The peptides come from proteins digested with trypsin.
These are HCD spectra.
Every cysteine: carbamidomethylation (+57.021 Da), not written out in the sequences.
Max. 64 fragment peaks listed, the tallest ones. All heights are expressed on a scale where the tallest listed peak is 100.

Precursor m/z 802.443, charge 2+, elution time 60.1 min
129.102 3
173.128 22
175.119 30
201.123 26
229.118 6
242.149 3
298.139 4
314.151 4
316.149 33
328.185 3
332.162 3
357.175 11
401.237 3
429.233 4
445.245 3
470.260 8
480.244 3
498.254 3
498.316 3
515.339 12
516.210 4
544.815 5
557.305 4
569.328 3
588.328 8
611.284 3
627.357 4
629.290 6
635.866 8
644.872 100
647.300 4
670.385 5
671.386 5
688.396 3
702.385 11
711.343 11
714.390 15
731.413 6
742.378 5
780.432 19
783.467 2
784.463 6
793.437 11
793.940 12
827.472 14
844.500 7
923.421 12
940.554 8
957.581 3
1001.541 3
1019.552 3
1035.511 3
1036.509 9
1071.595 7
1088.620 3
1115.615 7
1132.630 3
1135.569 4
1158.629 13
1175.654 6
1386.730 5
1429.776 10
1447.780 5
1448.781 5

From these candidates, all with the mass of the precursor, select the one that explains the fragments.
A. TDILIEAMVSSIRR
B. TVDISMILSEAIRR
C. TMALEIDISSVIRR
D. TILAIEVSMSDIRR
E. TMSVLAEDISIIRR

Chosen: B (TVDISMILSEAIRR). Matched fragment ions of the b and y series: 2 for A, 16 for B, 2 for C, 3 for D and 2 for E.

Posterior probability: 99%
What each peak is: 173.128 a2; 175.119 y1; 201.123 b2; 229.118 internal DI; 298.139 b3-H2O; 314.151 internal ISM-H2O; 316.149 b3; 328.185 internal VDI; 332.162 internal ISM; 401.237 a4; 429.233 b4; 445.245 internal ISMI; 498.254 b5-H2O; 498.316 y4-NH3; 515.339 y4; 544.815 y9²⁺; 588.328 y10²⁺; 627.357 y5-NH3; 629.290 b6-H2O; 635.866 y11-H2O²⁺; 644.872 y11²⁺; 647.300 b6; 702.385 y12²⁺; 714.390 y6-NH3; 731.413 y6; 742.378 b7-H2O; 793.437 parent-H2O²⁺; 793.940 parent-H2O²⁺+i; 827.472 y7-NH3; 844.500 y7; 940.554 y8-NH3; 957.581 y8; 1071.595 y9-NH3; 1088.620 y9; 1158.629 y10-NH3; 1175.654 y10; 1386.730 y12-NH3; 1429.776 b13